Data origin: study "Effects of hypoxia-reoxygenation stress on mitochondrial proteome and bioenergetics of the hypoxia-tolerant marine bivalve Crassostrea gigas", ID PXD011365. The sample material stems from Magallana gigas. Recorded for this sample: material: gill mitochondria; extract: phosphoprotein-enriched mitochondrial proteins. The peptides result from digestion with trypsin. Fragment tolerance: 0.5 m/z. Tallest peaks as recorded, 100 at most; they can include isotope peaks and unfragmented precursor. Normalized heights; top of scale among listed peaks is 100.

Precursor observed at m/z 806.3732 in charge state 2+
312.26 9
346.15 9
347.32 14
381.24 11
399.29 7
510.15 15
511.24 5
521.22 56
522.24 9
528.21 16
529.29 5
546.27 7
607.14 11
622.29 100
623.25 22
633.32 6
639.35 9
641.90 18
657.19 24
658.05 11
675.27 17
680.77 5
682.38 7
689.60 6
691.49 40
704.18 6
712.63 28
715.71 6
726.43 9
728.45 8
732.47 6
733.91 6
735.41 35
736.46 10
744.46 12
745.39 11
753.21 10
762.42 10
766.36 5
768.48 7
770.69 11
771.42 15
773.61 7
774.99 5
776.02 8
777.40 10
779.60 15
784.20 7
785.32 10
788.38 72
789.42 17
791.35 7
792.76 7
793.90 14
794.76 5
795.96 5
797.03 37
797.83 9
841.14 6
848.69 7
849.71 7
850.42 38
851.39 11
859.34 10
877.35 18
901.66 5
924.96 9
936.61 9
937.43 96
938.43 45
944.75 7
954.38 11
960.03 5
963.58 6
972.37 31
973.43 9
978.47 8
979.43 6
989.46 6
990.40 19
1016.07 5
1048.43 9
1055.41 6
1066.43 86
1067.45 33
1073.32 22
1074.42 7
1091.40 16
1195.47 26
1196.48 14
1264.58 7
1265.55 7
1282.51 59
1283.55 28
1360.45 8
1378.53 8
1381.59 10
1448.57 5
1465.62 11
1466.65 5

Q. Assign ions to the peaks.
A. 347.32 is y3 +LSK, 521.22 is y4 +C(+71.04), 622.29 is y5 +T, 735.41 is y6 +I, 850.42 is y7 +D, 937.43 is y8 +S, 1066.43 is y9 +E, 1195.47 is y10 +E, 1282.51 is y11 +S, 641.90 is y11++, 1381.59 is y12 +V, 691.49 is y12++, 546.27 is b5, 675.27 is b6 +E, 762.42 is b7 +S, 877.35 is b8 +D, 990.40 is b9 +I, 1091.40 is b10 +T, 1378.53 is b12 +C(+71.04)L, 1465.62 is b13 +S, 1048.43 is y9-H2O, 1264.58 is y11-H2O, 399.29 is b4-H2O, 528.21 is b5-H2O, 657.19 is b6-H2O, 859.34 is b8-H2O, 972.37 is b9-H2O, 797.03 is parent-H2O++, 522.24 is y4 isotope, 529.29 is b5-H2O isotope, 623.25 is y5 isotope, 658.05 is b6-H2O isotope, 736.46 is y6 isotope, 851.39 is y7 isotope, 938.43 is y8 isotope, 973.43 is b9-H2O isotope, 1067.45 is y9 isotope, 1196.48 is y10 isotope, 1283.55 is y11 isotope, 1466.65 is b13 isotope

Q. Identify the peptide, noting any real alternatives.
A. {"ETVSEESDITC(+71.04)LSK": "90%"}

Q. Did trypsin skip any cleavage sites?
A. The peptide contains none.